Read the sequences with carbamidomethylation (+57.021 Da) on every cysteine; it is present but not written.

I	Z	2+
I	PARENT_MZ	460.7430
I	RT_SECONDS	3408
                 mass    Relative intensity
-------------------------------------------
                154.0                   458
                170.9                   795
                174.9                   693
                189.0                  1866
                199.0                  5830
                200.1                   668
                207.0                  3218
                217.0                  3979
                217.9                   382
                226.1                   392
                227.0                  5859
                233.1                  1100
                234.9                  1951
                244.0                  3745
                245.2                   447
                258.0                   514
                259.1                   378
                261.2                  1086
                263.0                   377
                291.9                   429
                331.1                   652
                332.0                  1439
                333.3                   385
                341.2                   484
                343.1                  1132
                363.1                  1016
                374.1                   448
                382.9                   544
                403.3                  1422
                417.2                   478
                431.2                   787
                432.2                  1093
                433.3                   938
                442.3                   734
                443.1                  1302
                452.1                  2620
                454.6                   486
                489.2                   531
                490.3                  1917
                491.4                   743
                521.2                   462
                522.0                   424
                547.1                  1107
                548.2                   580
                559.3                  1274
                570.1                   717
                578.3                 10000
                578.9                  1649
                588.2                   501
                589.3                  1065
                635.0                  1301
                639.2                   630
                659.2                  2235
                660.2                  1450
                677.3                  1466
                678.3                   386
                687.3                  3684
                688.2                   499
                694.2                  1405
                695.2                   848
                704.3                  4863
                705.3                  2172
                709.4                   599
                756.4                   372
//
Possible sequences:
  SEDVFVPK - 0.99
Modifications: none
Calculated mass: 919.4651 Da
Precursor mass error: +6.9 ppm
Neutral mass: 919.471 Da
Order not shown by the fragments: P7-K8
Peak annotations: 578.3: b5, 227.0: y2-NH3, 199.0: b2-H2O, 704.3: y6, 217.0: b2, 244.0: y2, 687.3: y6-NH3, 659.2: b6-H2O, 705.3: y6 isotope, 490.3: y4, 189.0: a2, 677.3: b6, 332.0: b3, 343.1: y3, 589.3: y5, 431.2: b4, 491.4: y4 isotope, 688.2: y6-NH3 isotope, 417.2: y7++, 226.1: y2-H2O, 678.3: b6 isotope

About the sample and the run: The sample under study is from Escherichia coli. Experimental condition: material: cells. Protease: trypsin. Spectra were recorded on LTQ Orbitrap Elite using CID fragmentation. Fragment tolerance: 0.5 m/z.